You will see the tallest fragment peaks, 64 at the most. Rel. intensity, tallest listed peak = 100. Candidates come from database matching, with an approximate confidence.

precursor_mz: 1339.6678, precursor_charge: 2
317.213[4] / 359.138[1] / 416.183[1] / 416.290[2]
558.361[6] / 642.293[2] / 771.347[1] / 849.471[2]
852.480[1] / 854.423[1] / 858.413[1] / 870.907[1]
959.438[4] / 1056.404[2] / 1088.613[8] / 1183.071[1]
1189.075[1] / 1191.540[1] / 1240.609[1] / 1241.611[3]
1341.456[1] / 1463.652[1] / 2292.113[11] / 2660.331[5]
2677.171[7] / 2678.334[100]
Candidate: VVSTPC[Carbamidomethyl]WELFDQQPAAYQAAVIGK (confidence 90%)
Modified residues: carbamidomethylation on C6; Formula: C122H184N30O36S; Share of listed intensity explained: 81%; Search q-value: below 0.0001; Protein match: Transketolase (CCNA_03735, A0A0H3CFS6); Location: 573-596; Organism: Caulobacter vibrioides; Observed mass: 2677.321 Da; Order taken from the database: S3-T4, P5-E8, L9-Q13, P14-A16, Y17-Q18, I22-K24
Fragment matches:
317.213 → y3+
359.138 → int TPC[Carbamidomethyl]
416.290 → y4+
558.361 → y6+
849.471 → y8+
959.438 → b8+
1088.613 → y11+
1240.609 → y22++
2292.113 → y20+
2678.334 → prec+

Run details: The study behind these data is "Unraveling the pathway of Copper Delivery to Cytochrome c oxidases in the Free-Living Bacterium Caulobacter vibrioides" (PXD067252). Sampled organism(s): Caulobacter vibrioides NA1000. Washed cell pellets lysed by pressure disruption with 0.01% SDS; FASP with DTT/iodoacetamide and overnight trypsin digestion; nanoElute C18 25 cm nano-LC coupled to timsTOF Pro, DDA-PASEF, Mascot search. Proteins were digested with trypsin. Instrument | timsTOF Pro.